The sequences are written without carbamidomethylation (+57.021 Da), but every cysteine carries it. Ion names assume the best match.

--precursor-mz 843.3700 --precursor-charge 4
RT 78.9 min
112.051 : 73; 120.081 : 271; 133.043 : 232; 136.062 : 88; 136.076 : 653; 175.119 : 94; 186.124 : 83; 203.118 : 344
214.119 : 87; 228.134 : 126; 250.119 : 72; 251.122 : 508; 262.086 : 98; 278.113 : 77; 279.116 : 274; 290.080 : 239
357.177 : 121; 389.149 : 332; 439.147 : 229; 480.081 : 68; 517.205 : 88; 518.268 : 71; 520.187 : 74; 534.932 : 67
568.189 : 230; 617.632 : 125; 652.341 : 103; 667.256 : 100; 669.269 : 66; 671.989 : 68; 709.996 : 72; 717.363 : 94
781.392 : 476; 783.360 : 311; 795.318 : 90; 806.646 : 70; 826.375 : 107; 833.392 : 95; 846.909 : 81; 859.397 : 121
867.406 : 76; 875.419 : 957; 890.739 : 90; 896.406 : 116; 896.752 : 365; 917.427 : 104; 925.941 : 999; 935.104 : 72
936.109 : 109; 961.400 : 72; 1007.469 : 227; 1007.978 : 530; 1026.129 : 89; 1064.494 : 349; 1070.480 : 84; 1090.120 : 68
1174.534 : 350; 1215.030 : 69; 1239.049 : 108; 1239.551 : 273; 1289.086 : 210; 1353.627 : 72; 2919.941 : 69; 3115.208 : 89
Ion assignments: 120.081 = imm. F, 133.043 = imm. C(cam), 136.076 = imm. Y, 175.119 = y_1+, 228.134 = internal VQ, 250.119 = internal YN-CO, 251.122 = a_2+, 262.086 = internal CE-CO, 278.113 = internal YN, 279.116 = b_2+, 290.080 = internal CE, 357.177 = internal EVQ, 389.149 = internal CEV, 439.147 = b_3+, 517.205 = internal CEVQ, 518.268 = y_5+, 520.187 = internal MCEV, 568.189 = b_4+, 617.632 = y_18+++, 652.341 = y_12++, 667.256 = b_5+, 671.989 = y_19+++, 709.996 = y_20+++, 717.363 = y_7+, 781.392 = y_15++, 783.360 = y_22+++, 795.318 = b_6+, 826.375 = y_23+++, 846.909 = y_16++, 859.397 = y_24+++, 875.419 = y_17++, 917.427 = y_18-NH3++, 925.941 = y_18++, 935.104 = y_26+++, 1007.469 = y_19++, 1007.978 = y_19++ isotope, 1064.494 = y_20++, 1174.534 = y_22++, 1239.049 = y_23++, 1239.551 = y_23++ isotope
Best candidate: FMCEVQVEGYNYTGMGNSTNKKDAQSNAAR
Confidence: 0.90
PTMs: only the fixed ones
Chemical formula: C139H216N42O50S3
Calculated monoisotopic mass: 3369.4813 Da
Precursor error: -9.0 ppm
Bond coverage: 17 of 29
Species: Homo sapiens
Stretches of unproven order: F1-M2, G9-Y10, G16-S18, T19-D23, A24-Q25, S26-A29

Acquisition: The analysed material came from Homo sapiens. The sample: strain: K562; material: nuclear fraction; extract: total protein; method: nanoLC-MS/MS Q Exactive Plus, data-dependent. Cleaved with trypsin. The fragments were produced by HCD.